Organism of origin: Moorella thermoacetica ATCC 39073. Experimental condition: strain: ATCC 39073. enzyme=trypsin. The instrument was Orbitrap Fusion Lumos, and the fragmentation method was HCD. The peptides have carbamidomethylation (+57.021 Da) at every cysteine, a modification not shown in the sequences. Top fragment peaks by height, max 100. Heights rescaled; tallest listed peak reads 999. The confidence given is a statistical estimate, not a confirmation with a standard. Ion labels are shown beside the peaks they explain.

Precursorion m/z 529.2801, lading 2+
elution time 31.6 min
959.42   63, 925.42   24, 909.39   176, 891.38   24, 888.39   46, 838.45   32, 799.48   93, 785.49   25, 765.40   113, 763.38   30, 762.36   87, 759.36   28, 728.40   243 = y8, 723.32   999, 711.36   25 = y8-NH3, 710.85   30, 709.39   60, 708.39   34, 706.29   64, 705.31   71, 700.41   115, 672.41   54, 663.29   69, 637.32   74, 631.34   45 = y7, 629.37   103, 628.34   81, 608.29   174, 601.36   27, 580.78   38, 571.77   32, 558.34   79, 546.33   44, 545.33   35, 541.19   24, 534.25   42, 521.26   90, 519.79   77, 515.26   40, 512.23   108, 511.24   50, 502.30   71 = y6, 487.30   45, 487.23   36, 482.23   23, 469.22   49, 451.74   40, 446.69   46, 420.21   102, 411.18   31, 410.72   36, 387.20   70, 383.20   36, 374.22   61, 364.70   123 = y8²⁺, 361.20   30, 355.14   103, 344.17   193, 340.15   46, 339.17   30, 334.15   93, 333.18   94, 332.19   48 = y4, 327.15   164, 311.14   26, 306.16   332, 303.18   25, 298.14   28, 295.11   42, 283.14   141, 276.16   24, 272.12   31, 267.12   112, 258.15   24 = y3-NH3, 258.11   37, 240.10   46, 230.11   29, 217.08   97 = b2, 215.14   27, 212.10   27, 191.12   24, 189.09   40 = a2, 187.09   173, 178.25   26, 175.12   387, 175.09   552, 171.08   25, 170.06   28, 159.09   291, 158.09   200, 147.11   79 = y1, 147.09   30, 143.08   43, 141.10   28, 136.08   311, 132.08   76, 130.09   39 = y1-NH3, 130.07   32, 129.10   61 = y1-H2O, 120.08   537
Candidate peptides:
* TDLPEAVGAGK | 0.90
Formula: C45H76N12O17 | Calculated mass: 1056.5451 Da | Observed mass: 1056.546 Da
Likely interfering peptide: FWDSTSGEK, charge 2, m/z 528.73; its peaks: y2 at 276.16 | y3 at 333.18 | b2 at 334.15 | y4 at 420.21 | y5 at 521.26 | y6 at 608.29 | y7 at 723.32